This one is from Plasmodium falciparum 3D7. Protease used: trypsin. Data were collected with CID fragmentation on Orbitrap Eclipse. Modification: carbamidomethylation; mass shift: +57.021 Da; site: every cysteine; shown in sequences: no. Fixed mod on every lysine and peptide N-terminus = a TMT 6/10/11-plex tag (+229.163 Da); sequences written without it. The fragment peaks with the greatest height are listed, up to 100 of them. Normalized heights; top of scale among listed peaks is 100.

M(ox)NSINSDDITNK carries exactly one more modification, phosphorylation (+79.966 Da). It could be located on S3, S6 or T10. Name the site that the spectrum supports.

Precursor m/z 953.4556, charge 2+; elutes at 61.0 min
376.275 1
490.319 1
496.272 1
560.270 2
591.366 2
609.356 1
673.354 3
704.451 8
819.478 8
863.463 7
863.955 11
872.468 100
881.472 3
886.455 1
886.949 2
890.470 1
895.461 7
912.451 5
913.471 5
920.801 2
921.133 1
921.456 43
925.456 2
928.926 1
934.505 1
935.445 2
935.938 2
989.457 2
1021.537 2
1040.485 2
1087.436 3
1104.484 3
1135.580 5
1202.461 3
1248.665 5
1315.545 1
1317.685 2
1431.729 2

Take y7 at 1021.537, y8 at 1135.580 and y9 at 1248.665: this evidence fits S3 and not S6. Compatible with y4 at 704.451, y5 at 819.478 and y9 at 1248.665: S3. Not compatible: T10. Site: S3. Peptide: M(ox)NS(ph)INSDDITNK.

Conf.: 99%
Matched peaks: 921.456 (p-CH4SO(2+)), 704.451 (y4), 819.478 (y5), 1248.665 (y9), 1135.580 (y8), 1087.436 (b7), 1202.461 (b8), 1104.484 (b8-H3PO4), 673.354 (b4-H3PO4), 989.457 (b7-H3PO4), 560.270 (b3-H3PO4), 1021.537 (y7), 591.366 (y3), 1317.685 (y10-H3PO4), 1431.729 (y11-H3PO4), 934.505 (y6), 490.319 (y2), 376.275 (y1), 1315.545 (b9)